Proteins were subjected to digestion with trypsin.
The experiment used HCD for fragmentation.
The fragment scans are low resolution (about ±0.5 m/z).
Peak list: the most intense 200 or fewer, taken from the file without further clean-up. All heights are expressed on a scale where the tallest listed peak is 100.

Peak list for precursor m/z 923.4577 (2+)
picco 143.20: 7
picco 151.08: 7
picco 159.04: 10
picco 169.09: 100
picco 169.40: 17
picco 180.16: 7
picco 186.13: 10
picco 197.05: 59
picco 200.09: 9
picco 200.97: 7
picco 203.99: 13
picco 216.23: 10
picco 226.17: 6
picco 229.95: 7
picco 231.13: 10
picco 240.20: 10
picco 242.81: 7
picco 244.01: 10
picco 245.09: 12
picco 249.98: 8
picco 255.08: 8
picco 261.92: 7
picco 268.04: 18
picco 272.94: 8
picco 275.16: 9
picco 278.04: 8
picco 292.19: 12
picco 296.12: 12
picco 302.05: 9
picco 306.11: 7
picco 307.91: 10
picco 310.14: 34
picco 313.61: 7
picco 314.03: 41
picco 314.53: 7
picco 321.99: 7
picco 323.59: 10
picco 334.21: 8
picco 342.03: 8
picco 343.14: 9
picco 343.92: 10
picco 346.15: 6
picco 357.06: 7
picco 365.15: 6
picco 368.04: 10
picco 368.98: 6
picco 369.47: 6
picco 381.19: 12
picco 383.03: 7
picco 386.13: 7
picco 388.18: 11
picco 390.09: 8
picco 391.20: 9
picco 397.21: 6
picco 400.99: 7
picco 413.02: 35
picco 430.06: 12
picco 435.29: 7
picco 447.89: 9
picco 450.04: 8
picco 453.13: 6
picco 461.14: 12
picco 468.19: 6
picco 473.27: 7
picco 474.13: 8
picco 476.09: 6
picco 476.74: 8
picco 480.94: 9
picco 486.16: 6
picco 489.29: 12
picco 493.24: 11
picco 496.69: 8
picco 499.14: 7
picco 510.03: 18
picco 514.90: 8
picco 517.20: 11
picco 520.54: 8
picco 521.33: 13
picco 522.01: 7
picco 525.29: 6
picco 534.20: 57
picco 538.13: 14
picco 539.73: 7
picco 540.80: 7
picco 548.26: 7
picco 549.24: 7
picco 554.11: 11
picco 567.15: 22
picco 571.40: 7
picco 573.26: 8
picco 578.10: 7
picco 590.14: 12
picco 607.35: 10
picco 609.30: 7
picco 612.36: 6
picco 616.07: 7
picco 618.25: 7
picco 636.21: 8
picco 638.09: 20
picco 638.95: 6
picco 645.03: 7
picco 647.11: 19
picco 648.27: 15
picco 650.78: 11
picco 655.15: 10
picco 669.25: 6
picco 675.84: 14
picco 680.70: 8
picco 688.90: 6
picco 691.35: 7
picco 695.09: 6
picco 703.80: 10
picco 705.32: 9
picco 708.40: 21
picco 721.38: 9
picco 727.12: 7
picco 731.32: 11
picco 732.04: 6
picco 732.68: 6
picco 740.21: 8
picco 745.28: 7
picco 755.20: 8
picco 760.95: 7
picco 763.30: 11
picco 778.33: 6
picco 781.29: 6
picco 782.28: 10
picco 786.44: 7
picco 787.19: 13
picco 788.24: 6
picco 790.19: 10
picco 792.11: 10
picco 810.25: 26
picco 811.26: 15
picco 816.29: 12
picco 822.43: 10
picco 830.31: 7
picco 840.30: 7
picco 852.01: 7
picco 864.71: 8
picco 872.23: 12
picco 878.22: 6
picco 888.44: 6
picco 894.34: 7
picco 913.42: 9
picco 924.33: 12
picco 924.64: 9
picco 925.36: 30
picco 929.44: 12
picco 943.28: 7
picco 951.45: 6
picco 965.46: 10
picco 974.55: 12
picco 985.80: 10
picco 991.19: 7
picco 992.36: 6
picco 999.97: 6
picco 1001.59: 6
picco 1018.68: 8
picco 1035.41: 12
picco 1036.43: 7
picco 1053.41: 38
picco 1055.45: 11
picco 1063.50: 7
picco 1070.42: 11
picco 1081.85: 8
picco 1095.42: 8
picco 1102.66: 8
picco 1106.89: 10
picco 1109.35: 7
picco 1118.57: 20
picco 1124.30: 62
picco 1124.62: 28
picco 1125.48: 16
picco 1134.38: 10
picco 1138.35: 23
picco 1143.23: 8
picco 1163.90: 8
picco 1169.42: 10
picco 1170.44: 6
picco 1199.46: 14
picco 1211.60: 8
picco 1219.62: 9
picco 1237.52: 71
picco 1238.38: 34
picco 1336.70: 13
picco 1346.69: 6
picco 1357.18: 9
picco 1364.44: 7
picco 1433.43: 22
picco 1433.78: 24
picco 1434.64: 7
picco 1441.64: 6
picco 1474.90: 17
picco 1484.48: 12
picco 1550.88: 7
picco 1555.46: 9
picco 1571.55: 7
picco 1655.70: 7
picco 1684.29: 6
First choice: C[Pyro-carbamidomethyl]GLVPVLAENYLSQDGK
P(correct): 0.70
Not ruled out: -
Labelled peaks:
203.99,y(2)
296.12,b(3)-H2O
302.05,y(3)-NH3
314.03,b(3)
413.02,b(4)
430.06,y(4)-NH3
510.03,b(5)
517.20,y(5)-NH3
534.20,y(5)
609.30,b(6)
647.11,y(6)
810.25,y(7)
811.26,y(7) iso1
1035.41,y(9)-H2O
1053.41,y(9)
1124.30,y(10)
1199.46,b(11)
1237.52,y(11)
1238.38,y(11) iso1
1336.70,y(12)
1433.78,y(13)
1434.64,y(13) iso1